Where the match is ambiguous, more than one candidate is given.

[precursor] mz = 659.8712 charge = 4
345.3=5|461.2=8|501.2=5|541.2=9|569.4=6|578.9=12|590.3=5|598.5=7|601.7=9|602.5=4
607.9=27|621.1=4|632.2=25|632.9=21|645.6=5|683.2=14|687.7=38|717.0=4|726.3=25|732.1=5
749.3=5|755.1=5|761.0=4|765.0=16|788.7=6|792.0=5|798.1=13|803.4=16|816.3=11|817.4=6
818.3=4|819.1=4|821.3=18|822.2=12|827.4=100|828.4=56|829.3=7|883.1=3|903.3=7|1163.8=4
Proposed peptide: [TMT6plex]-DVAK[TMT6plex]EFDK[TMT6plex]LSPEESQAR (very high)
Modified residues: a TMT 6/10/11-plex tag on the N-terminus, a TMT 6/10/11-plex tag on K4 and a TMT 6/10/11-plex tag on K8
Formula: C107[13C]12H193N26[15N]3O37
Theoretical neutral mass: 2635.4426 Da
Error: +5.0 ppm
Explained intensity: 43%
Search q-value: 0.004
Protein: Reticulocalbin-3 (Rcn3, Q8BH97)
Location: 63-79
Precursor neutral mass: 2635.456 Da
Matched peaks: y4 461.2, y5 590.3, y7 816.3, y8 903.3, y10++ 687.7, y13++ 883.1, y16+++ 765.0, b1 345.3, b5++ 501.2, b7++ 632.2, b8+++ 541.2, b9+++ 578.9, b10+++ 607.9, b12+++ 683.2, b15+++ 798.1, b13+++ or y15-NH3+++ 726.3, y7 M+1 817.4

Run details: Derived from Mus musculus. Peptides were generated by digestion with trypsin. For these measurements the instrument was LTQ Orbitrap Velos and fragmentation was done by CID. Fragment m/z values are accurate only to about 0.5.